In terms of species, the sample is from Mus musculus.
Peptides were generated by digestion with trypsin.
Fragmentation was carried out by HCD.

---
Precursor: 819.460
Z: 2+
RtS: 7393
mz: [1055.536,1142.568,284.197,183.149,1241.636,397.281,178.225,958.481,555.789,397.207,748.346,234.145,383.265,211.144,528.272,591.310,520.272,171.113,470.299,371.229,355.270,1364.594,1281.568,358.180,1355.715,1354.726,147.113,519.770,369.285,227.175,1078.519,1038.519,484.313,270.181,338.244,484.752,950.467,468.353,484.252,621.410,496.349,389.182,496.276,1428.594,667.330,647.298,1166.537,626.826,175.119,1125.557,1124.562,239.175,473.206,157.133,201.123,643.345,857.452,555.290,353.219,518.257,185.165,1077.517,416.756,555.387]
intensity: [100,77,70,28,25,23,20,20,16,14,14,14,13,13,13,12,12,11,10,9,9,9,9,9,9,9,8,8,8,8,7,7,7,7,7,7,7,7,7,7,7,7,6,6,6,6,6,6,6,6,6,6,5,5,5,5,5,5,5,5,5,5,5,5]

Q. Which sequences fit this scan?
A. GLILVSPPITEEQNK (firm)

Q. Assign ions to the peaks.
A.
147.11 → y_1+
518.26 → y_4+
647.30 → y_5+
748.35 → y_6+
958.48 → y_8+
1055.54 → y_9+
528.27 → y_9++
1142.57 → y_10+
1241.64 → y_11+
1354.73 → y_12+
171.11 → b_2+
284.20 → b_3+
397.28 → b_4+
496.35 → b_5+
1038.52 → y_9-NH3+
1124.56 → y_10-H2O+
369.29 → a_4+
468.35 → a_5+
183.15 → PI-CO internal
211.14 → PI internal
227.18 → LI internal
667.33 → PPITEE internal
1125.56 → y_10-H2O+ iso1

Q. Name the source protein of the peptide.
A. Kinesin-like protein KIF20B (Kif20b, Q80WE4), residues 801 to 815.

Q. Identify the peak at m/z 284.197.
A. The peak at m/z 284.197 is the ion b_3+, which here means the first 3 residues (GLI), charge 1+.

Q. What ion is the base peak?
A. What appears at m/z 1055.536 is y_9+, namely the last 9 residues (PPITEEQNK), charge 1+.

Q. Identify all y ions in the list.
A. y1, y4, y5, y6, y8, y9, y10, y11 and y12.